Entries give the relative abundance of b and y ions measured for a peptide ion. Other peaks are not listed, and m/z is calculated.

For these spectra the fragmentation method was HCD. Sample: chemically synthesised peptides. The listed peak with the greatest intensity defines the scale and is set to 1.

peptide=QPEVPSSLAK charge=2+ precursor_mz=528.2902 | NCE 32
	147.113,0.27 [y1]
	218.150,0.21 [y2]
	226.119,0.07 [b2]
	301.679,0.08 [y6(2+)]
	331.234,0.02 [y3]
	351.213,0.01 [y7(2+)]
	355.161,0.01 [b3]
	418.266,0.04 [y4]
	454.230,0.02 [b4]
	464.261,0.06 [y9(2+)]
	505.298,0.04 [y5]
	602.351,1.00 [y6]
	701.419,0.02 [y7]
	725.346,0.01 [b7]
	830.462,0.15 [y8]
	838.430,0.01 [b8]
	909.468,0.01 [b9]
	927.515,0.01 [y9]

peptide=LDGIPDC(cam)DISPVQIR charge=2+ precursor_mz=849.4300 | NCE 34
	175.119,0.40 [y1]
	229.118,0.23 [b2]
	286.140,0.53 [b3]
	288.203,0.08 [y2]
	416.262,0.06 [y3]
	612.383,0.23 [y5]
	650.322,0.12 [y11(2+)]
	699.415,0.33 [y6]
	812.499,0.23 [y7]
	927.526,0.11 [y8]
	1087.556,0.21 [y9]
	1202.583,0.13 [y10]
	1282.598,0.04 [b12]
	1299.636,1.00 [y11]

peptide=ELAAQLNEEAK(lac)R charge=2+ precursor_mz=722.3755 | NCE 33
	175.119,0.21 [y1]
	243.134,0.44 [b2]
	314.171,0.28 [b3]
	375.235,0.09 [y2]
	385.208,0.06 [b4]
	409.704,0.01 [y6(2+)]
	446.272,0.23 [y3]
	513.267,0.07 [b5]
	530.275,0.02 [y8(2+)]
	575.315,0.26 [y4]
	626.351,0.02 [b6]
	704.357,0.30 [y5]
	818.400,0.88 [y6]
	931.484,1.00 [y7]
	1059.543,0.61 [y8]
	1130.580,0.55 [y9]
	1201.617,0.44 [y10]

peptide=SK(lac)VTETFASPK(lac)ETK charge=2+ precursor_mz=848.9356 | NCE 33
	147.113,0.05 [y1]
	248.160,0.07 [y2]
	288.155,1.00 [b2]
	377.203,0.06 [y3]
	387.224,0.34 [b3]
	488.271,0.06 [b4]
	577.319,0.04 [y4]
	617.314,0.02 [b5]
	674.372,0.77 [y5]
	718.362,0.02 [b6]
	761.404,0.38 [y6]
	805.420,0.08 [y13(2+)]
	832.441,0.31 [y7]
	936.467,0.01 [b8]
	979.509,0.25 [y8]
	1080.557,0.32 [y9]
	1209.600,0.15 [y10]
	1310.647,0.45 [y11]
	1409.716,0.22 [y12]

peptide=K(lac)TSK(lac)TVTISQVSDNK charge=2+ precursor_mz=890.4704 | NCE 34
	147.113,0.17 [y1]
	261.156,0.38 [y2]
	302.171,0.61 [b2]
	376.183,0.11 [y3]
	389.203,0.49 [b3]
	463.215,0.67 [y4]
	562.283,0.29 [y5]
	589.319,0.13 [b4]
	690.342,0.16 [y6]
	777.374,0.83 [y7]
	890.458,1.00 [y8]
	890.483,1.00 [b7]
	991.505,0.81 [y9]
	1090.574,0.53 [y10]
	1191.622,0.63 [y11]
	1391.738,0.15 [y12]
	1478.770,0.38 [y13]

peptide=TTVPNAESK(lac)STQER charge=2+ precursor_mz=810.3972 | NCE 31
	175.119,0.23 [y1]
	203.103,0.21 [b2]
	302.171,0.03 [b3]
	304.162,0.18 [y2]
	399.224,0.01 [b4]
	432.220,0.04 [y3]
	533.268,0.08 [y4]
	554.267,0.01 [y9(2+)]
	584.304,0.02 [b6]
	611.289,0.01 [y10(2+)]
	620.300,0.17 [y5]
	659.815,1.00 [y11(2+)]
	709.350,0.18 [y12(2+)]
	713.346,0.01 [b7]
	820.416,0.06 [y6]
	907.448,0.30 [y7]
	1036.491,0.24 [y8]
	1107.528,0.24 [y9]
	1221.571,0.12 [y10]
	1318.623,0.68 [y11]
	1417.692,0.01 [y12]

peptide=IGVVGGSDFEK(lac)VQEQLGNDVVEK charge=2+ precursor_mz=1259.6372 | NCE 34
	147.113,0.35 [y1]
	171.113,0.39 [b2]
	270.181,1.00 [b3]
	276.155,0.45 [y2]
	369.250,0.12 [b4]
	375.224,0.52 [y3]
	474.292,0.50 [y4]
	589.319,0.27 [y5]
	685.352,0.18 [b8]
	703.362,0.18 [y6]
	760.384,0.92 [y7]
	873.468,0.57 [y8]
	961.463,0.18 [b10]
	1001.526,0.19 [y9]
	1130.569,0.30 [y10]
	1161.579,0.08 [b11]
	1258.627,0.32 [y11]
	1357.696,0.28 [y12]
	1557.812,0.22 [y13]

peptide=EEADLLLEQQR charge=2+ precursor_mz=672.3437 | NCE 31
	175.119,0.09 [y1]
	259.092,0.02 [b2]
	303.178,0.01 [y2]
	330.130,0.01 [b3]
	337.185,0.01 [y5(2+)]
	393.727,0.01 [y6(2+)]
	431.236,0.03 [y3]
	445.157,0.01 [b4]
	450.269,0.01 [y7(2+)]
	558.241,0.01 [b5]
	560.279,0.11 [y4]
	671.325,0.01 [b6]
	673.363,1.00 [y5]
	786.447,0.08 [y6]
	899.531,0.03 [y7]
	1014.558,0.02 [y8]
	1041.510,0.01 [b9]
	1085.595,0.02 [y9]

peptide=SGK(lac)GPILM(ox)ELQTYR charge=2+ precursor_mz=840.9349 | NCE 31
	145.061,0.09 [b2]
	175.119,0.80 [y1]
	338.182,0.23 [y2]
	345.177,1.00 [b3]
	402.198,0.29 [b4]
	439.230,0.37 [y3]
	478.729,0.05 [y7(2+)]
	499.251,0.06 [b5]
	535.271,0.10 [y8(2+)]
	567.289,0.29 [y4]
	591.813,0.05 [y9(2+)]
	640.339,0.43 [y10(2+)]
	668.850,0.17 [y11(2+)]
	680.373,0.25 [y5]
	725.419,0.01 [b7]
	768.908,0.04 [y12(2+)]
	797.419,0.15 [y13(2+)]
	809.415,0.32 [y6]
	956.451,0.43 [y7]
	1069.535,0.59 [y8]
	1279.672,0.46 [y10]
	1336.693,0.50 [y11]

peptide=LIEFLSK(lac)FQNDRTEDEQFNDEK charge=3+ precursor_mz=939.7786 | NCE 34
	147.113,0.89 [y1]
	227.175,1.00 [b2]
	253.116,0.10 [y4(2+)]
	276.155,0.48 [y2]
	356.218,0.48 [b3]
	391.182,0.35 [y3]
	503.286,0.21 [b4]
	505.225,0.37 [y4]
	652.294,0.27 [y5]
	763.324,0.09 [y12(2+)]
	909.395,0.49 [y7]
	957.909,0.27 [y15(2+)]
	1024.422,0.11 [y8]
	1057.967,0.23 [y16(2+)]
	1101.483,0.45 [y17(2+)]
	1158.025,0.17 [y18(2+)]
	1296.080,0.18 [y20(2+)]
	1410.613,0.19 [y11]

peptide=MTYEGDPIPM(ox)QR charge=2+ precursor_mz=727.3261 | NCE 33
	175.119,0.12 [y1]
	233.095,0.18 [b2]
	303.178,0.05 [y2]
	379.205,0.03 [y6(2+)]
	396.159,0.05 [b3]
	450.213,0.03 [y3]
	525.201,0.04 [b4]
	547.266,0.65 [y4]
	660.350,0.03 [y5]
	697.250,0.05 [b6]
	757.403,1.00 [y6]
	872.429,0.07 [y7]
	907.387,0.02 [b8]
	929.451,0.27 [y8]
	1058.494,0.19 [y9]
	1221.557,0.09 [y10]
	1322.604,0.03 [y11]

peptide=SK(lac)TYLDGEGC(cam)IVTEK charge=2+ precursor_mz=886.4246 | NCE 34
	147.113,0.60 [y1]
	276.155,0.18 [y2]
	288.155,1.00 [b2]
	377.203,0.48 [y3]
	389.203,0.76 [b3]
	476.271,0.28 [y4]
	780.377,0.32 [b6]
	842.909,0.34 [y14(2+)]
	935.450,0.26 [y8]

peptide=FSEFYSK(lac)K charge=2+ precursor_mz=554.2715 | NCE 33
	147.113,0.24 [y1]
	235.108,0.42 [b2]
	299.166,0.08 [y4(2+)]
	347.229,0.61 [y2]
	364.150,0.27 [b3]
	434.261,1.00 [y3]
	597.324,0.98 [y4]
	744.393,0.90 [y5]
	873.435,0.75 [y6]
	960.467,0.93 [y7]